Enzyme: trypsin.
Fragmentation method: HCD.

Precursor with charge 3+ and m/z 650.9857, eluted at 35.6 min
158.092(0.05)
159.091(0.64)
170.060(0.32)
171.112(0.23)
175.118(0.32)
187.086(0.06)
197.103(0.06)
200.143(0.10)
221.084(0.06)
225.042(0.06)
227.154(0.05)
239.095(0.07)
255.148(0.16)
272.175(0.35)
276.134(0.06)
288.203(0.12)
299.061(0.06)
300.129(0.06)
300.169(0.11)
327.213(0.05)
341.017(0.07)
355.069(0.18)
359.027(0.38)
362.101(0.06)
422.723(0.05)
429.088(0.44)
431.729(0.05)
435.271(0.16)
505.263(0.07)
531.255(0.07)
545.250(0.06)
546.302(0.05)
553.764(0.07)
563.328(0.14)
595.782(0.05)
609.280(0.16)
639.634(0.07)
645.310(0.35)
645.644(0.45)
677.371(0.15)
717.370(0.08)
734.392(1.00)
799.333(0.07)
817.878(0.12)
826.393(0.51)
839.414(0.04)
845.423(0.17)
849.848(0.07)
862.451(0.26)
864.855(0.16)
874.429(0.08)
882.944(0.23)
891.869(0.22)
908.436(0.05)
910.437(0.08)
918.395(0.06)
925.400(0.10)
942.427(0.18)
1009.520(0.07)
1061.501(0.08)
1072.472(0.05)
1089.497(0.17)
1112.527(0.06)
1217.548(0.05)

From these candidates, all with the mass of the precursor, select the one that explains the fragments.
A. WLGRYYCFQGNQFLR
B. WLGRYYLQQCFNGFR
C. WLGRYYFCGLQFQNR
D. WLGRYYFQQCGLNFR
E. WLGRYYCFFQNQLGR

A (WLGRYYCFQGNQFLR). Matching the b and y ions to the spectrum gives 19 for A, 6 for B, 10 for C, 6 for D and 13 for E.

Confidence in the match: 99%
Explained peaks: {"158.092": "y1-17", "159.091": "imm(W)", "171.112": "internal-LG", "175.118": "y1", "272.175": "a2", "276.134": "internal-FQ", "288.203": "y2", "300.129": "internal-QGN", "300.169": "b2", "327.213": "internal-LGR", "431.729": "y7^2", "435.271": "y3", "505.263": "y8^2", "545.250": "b8^2", "546.302": "y4-17", "563.328": "y4", "609.280": "b9^2", "645.310": "precursor-17^3", "645.644": "precursor-17^3 M+1", "677.371": "y5", "717.370": "y6-17", "734.392": "y6", "817.878": "y13-17^2", "826.393": "y13^2", "839.414": "b6", "845.423": "y7-17", "862.451": "y7", "925.400": "b7-17", "942.427": "b7", "1009.520": "y8", "1061.501": "a8", "1072.472": "b8-17", "1089.497": "b8", "1112.527": "y9", "1217.548": "b9"}